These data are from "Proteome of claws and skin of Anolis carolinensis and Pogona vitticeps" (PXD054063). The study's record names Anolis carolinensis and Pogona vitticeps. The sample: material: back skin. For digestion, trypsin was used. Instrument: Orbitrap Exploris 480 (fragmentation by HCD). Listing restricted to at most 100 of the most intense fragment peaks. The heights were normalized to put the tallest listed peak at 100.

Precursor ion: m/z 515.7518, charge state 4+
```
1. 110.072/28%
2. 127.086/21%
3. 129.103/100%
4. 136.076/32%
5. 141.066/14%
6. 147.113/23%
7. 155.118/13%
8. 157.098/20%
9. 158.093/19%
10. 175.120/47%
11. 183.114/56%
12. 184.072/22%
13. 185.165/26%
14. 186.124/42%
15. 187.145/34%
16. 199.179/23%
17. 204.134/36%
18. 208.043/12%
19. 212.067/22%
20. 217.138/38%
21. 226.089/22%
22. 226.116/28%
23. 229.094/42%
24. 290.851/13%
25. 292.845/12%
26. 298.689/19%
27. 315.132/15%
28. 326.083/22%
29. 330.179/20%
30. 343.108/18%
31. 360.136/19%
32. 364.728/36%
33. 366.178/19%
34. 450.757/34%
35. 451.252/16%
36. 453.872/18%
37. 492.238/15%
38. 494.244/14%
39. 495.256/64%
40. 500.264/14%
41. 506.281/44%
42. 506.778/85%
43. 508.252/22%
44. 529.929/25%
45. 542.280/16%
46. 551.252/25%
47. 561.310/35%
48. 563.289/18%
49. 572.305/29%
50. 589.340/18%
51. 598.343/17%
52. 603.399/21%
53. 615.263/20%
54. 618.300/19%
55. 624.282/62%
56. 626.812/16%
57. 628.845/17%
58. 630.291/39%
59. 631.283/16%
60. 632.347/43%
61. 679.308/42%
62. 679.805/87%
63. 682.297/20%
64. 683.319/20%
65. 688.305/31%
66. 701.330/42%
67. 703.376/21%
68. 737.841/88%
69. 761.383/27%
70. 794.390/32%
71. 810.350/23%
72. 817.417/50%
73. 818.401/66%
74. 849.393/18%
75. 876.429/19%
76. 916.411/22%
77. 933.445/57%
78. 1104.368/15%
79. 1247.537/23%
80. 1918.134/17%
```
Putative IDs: {"NNMIIVQGDKHQMMSEGK": 0.99}
Modified residues: none | Molecular formula: C84H142N26O28S3 | Monoisotopic mass: 2058.9649 Da | Mass error: +6.4 ppm | Matched intensity: 34% | Bonds covered: 11 of 17 | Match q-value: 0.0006 | From protein: Titin (TTN, A0ABM5EUM0) | Stretches of unproven order: G8-H11, M14-E16
Annotated peaks: H immonium (110.072); y1-18 (129.103); y1 (147.113); y2-18 (186.124); y2 (204.134); b2-17 (212.067); b2 (229.094); b3-17 (343.108); b3 (360.136); y13^3+ (492.238); y14^3+ (529.929); y5 (551.252); y11-18^2+ (615.263); y11^2+ (624.282); y12-18^2+ (679.308); y12-17^2+ (679.805); y6 (682.297); y12^2+ (688.305); y13^2+ (737.841); y14^2+ (794.390); y7 (810.350); y11 (1247.537)